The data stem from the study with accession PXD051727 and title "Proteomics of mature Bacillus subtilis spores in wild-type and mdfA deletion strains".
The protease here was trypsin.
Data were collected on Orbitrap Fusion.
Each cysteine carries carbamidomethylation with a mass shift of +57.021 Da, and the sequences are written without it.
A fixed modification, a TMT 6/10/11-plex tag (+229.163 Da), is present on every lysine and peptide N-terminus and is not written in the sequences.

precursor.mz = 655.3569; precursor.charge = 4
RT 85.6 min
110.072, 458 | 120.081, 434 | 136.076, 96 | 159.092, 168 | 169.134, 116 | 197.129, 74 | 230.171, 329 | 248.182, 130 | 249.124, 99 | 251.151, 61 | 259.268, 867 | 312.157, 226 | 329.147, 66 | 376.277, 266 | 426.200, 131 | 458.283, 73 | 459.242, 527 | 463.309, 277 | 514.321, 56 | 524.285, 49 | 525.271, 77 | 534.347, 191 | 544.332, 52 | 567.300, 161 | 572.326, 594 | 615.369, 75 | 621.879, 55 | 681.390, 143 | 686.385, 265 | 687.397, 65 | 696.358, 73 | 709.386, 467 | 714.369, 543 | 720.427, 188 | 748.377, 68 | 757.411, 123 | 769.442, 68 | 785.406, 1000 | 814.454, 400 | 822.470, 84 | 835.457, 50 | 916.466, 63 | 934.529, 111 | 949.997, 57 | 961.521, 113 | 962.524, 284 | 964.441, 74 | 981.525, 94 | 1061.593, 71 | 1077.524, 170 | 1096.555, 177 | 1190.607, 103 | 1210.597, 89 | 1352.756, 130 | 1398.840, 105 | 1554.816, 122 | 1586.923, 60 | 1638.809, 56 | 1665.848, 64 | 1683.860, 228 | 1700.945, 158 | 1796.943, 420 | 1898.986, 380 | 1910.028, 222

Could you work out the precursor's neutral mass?
2617.398 Da [(m/z − 1.00728) × 4].

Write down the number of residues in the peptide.
18 residues long.

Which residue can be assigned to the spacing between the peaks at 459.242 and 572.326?
Taking the difference yields 113.084, in agreement with leucine or isoleucine (L/I), residue mass 113.084.

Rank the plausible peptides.
NDLHLLESDRTLFDWASK, confident

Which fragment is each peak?
376.277 [y1 +K]; 463.309 [y2 +S]; 534.347 [y3 +A]; 720.427 [y4 +W]; 835.457 [y5 +D]; 1352.756 [y9]; 1554.816 [y11 +SD]; 1683.860 [y12 +E]; 1796.943 [y13 +L]; 1910.028 [y14 +L]; 459.242 [b2 +ND]; 572.326 [b3 +L]; 709.386 [b4 +H]; 822.470 [b5 +L]; 1898.986 [b14]; 949.997 [b14++]; 748.377 [b17+++ +WAS]; 1665.848 [y12-H2O]; 524.285 [b7-NH3++]; 544.332 [a3]; 681.390 [a4]; 251.151 [internal-LH]; 110.072 [imm. H]; 120.081 [imm. F]; 159.092 [imm. W]; 230.171 [tag ion]

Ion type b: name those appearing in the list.
b2, b3, b4, b5, b14 and b17.

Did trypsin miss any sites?
1: after R10.

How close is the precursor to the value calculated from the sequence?
Computed m/z 655.3549, giving +3.0 ppm error.

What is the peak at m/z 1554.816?
m/z 1554.816 is labelled y11, which refers to the last 11 residues (SDRTLFDWASK), charge 1+.